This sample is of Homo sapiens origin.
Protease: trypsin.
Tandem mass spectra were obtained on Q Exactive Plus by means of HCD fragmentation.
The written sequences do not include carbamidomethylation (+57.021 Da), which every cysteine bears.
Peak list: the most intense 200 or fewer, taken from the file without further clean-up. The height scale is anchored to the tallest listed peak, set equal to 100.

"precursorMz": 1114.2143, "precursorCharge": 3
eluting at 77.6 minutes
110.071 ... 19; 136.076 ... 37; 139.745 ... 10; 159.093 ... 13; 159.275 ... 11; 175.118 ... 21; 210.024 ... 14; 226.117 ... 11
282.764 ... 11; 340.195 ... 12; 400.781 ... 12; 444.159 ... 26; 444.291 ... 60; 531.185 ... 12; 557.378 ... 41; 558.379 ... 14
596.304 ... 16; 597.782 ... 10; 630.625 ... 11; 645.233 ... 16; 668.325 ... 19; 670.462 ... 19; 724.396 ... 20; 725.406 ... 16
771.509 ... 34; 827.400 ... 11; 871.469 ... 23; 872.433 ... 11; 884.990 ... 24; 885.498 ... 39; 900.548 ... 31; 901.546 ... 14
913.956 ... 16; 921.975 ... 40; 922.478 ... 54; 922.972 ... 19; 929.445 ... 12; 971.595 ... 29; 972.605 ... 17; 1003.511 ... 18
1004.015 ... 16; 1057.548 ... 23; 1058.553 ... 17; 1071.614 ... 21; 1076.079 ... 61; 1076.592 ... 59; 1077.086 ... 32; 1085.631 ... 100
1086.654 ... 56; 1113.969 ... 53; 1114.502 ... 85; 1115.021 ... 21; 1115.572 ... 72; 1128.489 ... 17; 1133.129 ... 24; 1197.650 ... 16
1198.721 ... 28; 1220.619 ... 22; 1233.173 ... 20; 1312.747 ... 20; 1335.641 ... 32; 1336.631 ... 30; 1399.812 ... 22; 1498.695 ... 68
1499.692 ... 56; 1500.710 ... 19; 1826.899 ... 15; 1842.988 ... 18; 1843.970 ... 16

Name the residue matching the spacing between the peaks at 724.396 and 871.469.
That is a gap of 147.073, so it matches phenylalanine (F) (residue mass 147.068).

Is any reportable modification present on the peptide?
No, nothing to report.

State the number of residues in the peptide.
It has 29 residues.

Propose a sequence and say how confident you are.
{"KPGAQEIFWYDYPACDSNINAETIIGLVR": "confident"}

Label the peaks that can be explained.
immonium Y	136.076
immonium W	159.093
y1	175.118
internal-PGA	226.117
internal-PACD	444.159
y4	444.291
internal-PACDS	531.185
y5	557.378
y5 M+1	558.379
internal-PGAQEI	596.304
internal-PACDSN	645.233
b11 2+	668.325
y6	670.462
b7	724.396
b7 M+1	725.406
y7	771.509
b8	871.469
y8	900.548
y8 M+1	901.546
y17 2+	921.975
y17 2+ M+1	922.478
y17 2+ M+2	922.972
y9	971.595
y9 M+1	972.605
y18 2+	1003.511
y18 2+ M+1	1004.015
b9	1057.548
b9 M+1	1058.553
y10	1085.631
b19 2+	1128.489
y11	1198.721
b10	1220.619
y12	1312.747
b11	1335.641
y13	1399.812
b12	1498.695
b12 M+1	1499.692

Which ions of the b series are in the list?
b7, b8, b9, b10, b11, b12 and b19.

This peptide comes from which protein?
Origin recognition complex subunit 1 (ORC1, Q13415), residues 106 to 134.

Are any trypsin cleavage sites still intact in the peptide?
None.

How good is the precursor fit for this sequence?
The calculated m/z is 1114.2151, so the error is -0.7 ppm.